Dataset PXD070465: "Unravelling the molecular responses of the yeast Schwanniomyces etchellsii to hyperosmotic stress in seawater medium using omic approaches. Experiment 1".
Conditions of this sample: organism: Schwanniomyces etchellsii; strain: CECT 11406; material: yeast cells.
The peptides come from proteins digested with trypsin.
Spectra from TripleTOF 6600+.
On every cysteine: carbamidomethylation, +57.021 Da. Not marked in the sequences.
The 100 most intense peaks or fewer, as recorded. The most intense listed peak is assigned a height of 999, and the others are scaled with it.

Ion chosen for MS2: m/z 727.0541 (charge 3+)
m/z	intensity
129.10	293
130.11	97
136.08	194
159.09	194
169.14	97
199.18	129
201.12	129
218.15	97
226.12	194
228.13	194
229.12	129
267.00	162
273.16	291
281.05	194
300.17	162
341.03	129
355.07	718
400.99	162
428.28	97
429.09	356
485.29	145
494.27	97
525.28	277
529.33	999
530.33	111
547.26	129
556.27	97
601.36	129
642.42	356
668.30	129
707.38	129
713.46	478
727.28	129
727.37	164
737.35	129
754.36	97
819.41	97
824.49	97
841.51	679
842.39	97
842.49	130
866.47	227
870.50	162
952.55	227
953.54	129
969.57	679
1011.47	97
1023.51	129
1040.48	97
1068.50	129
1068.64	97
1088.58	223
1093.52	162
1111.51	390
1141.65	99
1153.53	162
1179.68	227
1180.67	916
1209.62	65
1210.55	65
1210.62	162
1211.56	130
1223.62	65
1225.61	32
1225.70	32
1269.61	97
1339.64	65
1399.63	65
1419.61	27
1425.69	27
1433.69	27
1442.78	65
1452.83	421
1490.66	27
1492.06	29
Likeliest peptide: GKNPQPDWSTVQQAIPTLAK
Chance of being right: 0.99
Modifications: none
Formula: C97H155N27O30
Monoisotopic mass: 2178.1433 Da
Precursor mass error: -1.3 ppm
Bonds covered: 10 of 19
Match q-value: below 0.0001
Ions assigned:
218.15,y2
529.33,y5
642.42,y6
713.46,y7
841.51,y8
969.57,y9
485.29,y9^2
1068.64,y10
1442.78,y13
300.17,b3
525.28,b5
737.35,b7
1111.51,b10
129.10,y1-H2O
201.12,y2-NH3
824.49,y8-NH3
952.55,y9-NH3
1093.52,b10-H2O
547.26,b10-H2O^2
159.09,imm W